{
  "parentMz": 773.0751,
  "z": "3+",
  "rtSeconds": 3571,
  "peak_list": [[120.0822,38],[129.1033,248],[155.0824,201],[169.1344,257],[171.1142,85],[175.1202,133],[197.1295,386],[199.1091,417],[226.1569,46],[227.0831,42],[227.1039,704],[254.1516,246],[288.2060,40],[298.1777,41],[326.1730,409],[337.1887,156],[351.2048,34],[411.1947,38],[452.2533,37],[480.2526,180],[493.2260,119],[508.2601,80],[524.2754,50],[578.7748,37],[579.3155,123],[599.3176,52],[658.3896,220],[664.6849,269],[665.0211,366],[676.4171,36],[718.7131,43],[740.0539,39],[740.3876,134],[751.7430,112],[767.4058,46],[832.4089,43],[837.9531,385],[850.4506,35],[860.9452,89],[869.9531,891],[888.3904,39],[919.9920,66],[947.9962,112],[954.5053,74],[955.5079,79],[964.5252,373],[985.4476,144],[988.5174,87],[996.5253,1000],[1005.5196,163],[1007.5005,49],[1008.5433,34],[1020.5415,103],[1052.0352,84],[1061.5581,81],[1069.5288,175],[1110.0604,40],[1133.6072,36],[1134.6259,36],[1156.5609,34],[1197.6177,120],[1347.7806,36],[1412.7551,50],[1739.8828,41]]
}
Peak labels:
120.0822 imm. F
155.0824 internal PG
169.1344 a2
171.1142 internal PT-CO
175.1202 y1
197.1295 b2
199.1091 internal PT
227.1039 internal PE
254.1516 internal PGV
288.2060 y2
298.1777 a3
326.1730 b3
351.2048 internal PGVP
452.2533 a5
480.2526 b5
579.3155 b6
599.3176 y9++
664.6849 y17+++
665.0211 y17+++ isotope
676.4171 y5
740.0539 y19+++
751.7430 precursor-CH4SO+++
767.4058 precursor-NH3+++
837.9531 y14-CH4SO++
860.9452 y14-H2O++
869.9531 y14++
947.9962 y16++
954.5053 y7
955.5079 y7 isotope
964.5252 y17-CH4SO++
996.5253 y17++
1005.5196 y8-CH4SO
1007.5005 b10
1052.0352 y18-H2O++
1069.5288 y8
1197.6177 y9
Proposed sequence: VPEPGVPTETIKDMM(ox)FQLLR
Reliability: 70%
Other contenders: VPEPGVPTETIKDM(ox)MFQLLR - 25%
The peaks do not settle the modification site.
Taxon: Homo sapiens; Measured neutral mass: 2316.203 Da

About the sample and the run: The sample was prepared from Homo sapiens. The digesting enzyme was trypsin. The technique used to fragment the peptides was HCD.